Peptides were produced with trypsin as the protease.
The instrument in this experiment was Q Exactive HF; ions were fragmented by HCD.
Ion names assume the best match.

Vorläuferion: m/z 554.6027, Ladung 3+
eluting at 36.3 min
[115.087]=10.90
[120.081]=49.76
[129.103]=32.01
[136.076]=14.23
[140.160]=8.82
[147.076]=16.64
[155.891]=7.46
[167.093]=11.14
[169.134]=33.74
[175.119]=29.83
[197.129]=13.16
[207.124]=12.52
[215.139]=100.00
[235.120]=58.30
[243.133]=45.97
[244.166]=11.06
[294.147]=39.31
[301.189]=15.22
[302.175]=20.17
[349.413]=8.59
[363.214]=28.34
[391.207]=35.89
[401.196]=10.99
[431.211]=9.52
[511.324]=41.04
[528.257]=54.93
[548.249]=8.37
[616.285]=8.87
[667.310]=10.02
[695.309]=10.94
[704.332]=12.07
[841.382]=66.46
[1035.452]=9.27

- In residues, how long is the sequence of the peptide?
  15 residues long.

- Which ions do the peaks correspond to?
  - 215.139: a(2)
- 841.382: y(7)
- 235.120: internal HP
- 528.257: b(5)
- 120.081: F immonium
- 243.133: b(2)
- 294.147: y(2)
- 391.207: internal PVGH
- 169.134: internal PV-CO
- 302.175: a(3)
- 147.076: y(1)
- 197.129: internal PV
- 207.124: internal HP-CO
- 695.309: internal PSEPHF
- 431.211: b(4)
- 1035.452: y(9)
- 616.285: y(11) 2+

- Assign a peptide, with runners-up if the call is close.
  LESTPVGHPSEPHFQ (0.99)

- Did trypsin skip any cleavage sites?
  Missed cleavages: none.

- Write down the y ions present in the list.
  y1, y2, y7, y9 and y11.

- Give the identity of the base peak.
  The peak at m/z 215.139 comes from a(2), that is, the first 2 residues (LE), charge 1+, minus CO.

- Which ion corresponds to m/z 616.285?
  The ion at m/z 616.285 is y(11) 2+, corresponding to the last 11 residues (PVGHPSEPHFQ), charge 2+.